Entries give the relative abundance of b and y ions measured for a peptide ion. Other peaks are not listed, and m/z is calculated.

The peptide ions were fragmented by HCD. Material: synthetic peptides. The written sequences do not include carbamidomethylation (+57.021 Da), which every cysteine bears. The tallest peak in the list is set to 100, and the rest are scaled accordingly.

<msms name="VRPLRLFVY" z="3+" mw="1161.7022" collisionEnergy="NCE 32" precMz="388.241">
<Mz>182.081 256.177 281.150 311.711 368.253 441.787 466.314 491.321 735.499 882.567</Mz>
<intensity>63 11 1 45 30 100 2 17 3 10</intensity>
<ann>"y1" "b2" "y2" "b5²⁺" "b6²⁺" "b7²⁺" "b4" "b8²⁺" "b6" "b7"</ann>
</msms>

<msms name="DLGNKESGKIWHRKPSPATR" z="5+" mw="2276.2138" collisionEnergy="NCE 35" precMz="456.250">
<Mz>175.119 222.632 229.118 276.167 314.674 347.204 350.537 412.563 444.257 450.258 456.772 492.956 511.964 521.780 525.302 531.289 540.974 583.988 618.341 626.687 628.341 674.883 756.436 810.958 875.479</Mz>
<intensity>24 14 10 7 5 12 2 7 29 10 12 5 7 100 43 7 29 24 60 14 10 19 5 5 2</intensity>
<ann>"y1" "y4²⁺" "b2" "y2" "y6²⁺" "y3" "y9³⁺" "y10³⁺" "y4" "y11³⁺" "y8²⁺" "y12³⁺" "y13³⁺" "b10²⁺" "y9²⁺" "y5" "y14³⁺" "y15³⁺" "y10²⁺" "y16³⁺" "y6" "y11²⁺" "y7" "y14²⁺" "y15²⁺"</ann>
</msms>

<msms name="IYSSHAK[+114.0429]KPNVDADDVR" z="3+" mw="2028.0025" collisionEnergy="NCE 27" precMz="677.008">
<Mz>175.119 274.187 277.155 389.214 500.738 504.241 564.786 575.278 588.278 659.315 670.359 685.855 690.305 721.373 727.873 789.374 789.903 820.905 833.419 876.935 878.418 901.453 958.466 1000.469 1029.548</Mz>
<intensity>3 95 16 4 11 3 6 9 9 10 16 12 14 20 7 8 20 7 13 57 100 10 15 22 9</intensity>
<ann>"y1" "y2" "b2" "y3" "y9²⁺" "y4" "y10²⁺" "y5" "b5" "b6" "b11²⁺" "y11²⁺" "y6" "y12²⁺" "b12²⁺" "y7" "y13²⁺" "b14²⁺" "y14²⁺" "y15²⁺" "b15²⁺" "b7" "y16²⁺" "y9" "b8"</ann>
</msms>

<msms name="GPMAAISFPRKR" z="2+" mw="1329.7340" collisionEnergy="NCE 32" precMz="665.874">
<Mz>155.081 175.119 286.122 303.214 357.159 395.738 428.196 452.280 487.798 523.317 541.280 556.368 588.837 637.364 703.436 790.468 903.552 974.589 1045.626 1156.630</Mz>
<intensity>32 100 26 11 20 6 29 10 8 10 7 14 8 11 7 35 21 22 16 44</intensity>
<ann>"b2" "y1" "b3" "y2" "b4" "y6²⁺" "b5" "y7²⁺" "y8²⁺" "y9²⁺" "b6" "y4" "y10²⁺" "y11²⁺" "y5" "y6" "y7" "y8" "y9" "b11"</ann>
</msms>